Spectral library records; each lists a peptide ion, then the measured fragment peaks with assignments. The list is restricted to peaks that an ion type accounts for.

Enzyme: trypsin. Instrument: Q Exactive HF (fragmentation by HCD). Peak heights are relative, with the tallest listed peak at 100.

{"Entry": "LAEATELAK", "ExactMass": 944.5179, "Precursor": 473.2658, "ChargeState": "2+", "mz_values": [129.102, 130.086, 147.113, 157.134, 185.129, 201.123, 218.150, 284.124, 302.135, 314.171, 331.233, 344.182, 460.273, 561.328, 632.360, 743.391, 761.404, 832.441], "intensity_values": [83, 38, 41, 100, 59, 16, 23, 14, 11, 10, 23, 9, 11, 25, 49, 15, 81, 59], "annotation": ["y1-H2O", "y1-NH3", "y1", "a2", "b2", "y2-NH3", "y2", "int(EAT-H2O)", "int(EAT)", "b3", "y3", "int(TEL)", "y4", "y5", "y6", "y7-H2O", "y7", "y8"]}
Estimated confidence: 99%

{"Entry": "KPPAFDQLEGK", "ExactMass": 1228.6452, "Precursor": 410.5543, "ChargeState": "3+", "mz_values": [120.081, 129.102, 130.087, 147.113, 186.123, 187.107, 204.134, 226.154, 266.151, 315.161, 333.176, 394.248, 413.218, 446.263, 541.311, 556.303, 557.293, 656.347], "intensity_values": [100, 94, 41, 55, 10, 10, 33, 12, 11, 23, 11, 25, 8, 16, 8, 10, 19, 8], "annotation": ["immonium F", "y1-H2O", "y1-NH3", "y1", "y2-H2O", "y2-NH3", "y2", "b2", "int(PPA)", "y3-H2O", "y3", "b4", "int(PPAF)", "y4", "b5", "y5-H2O", "y5-NH3", "b6"]}
Estimated confidence: 99%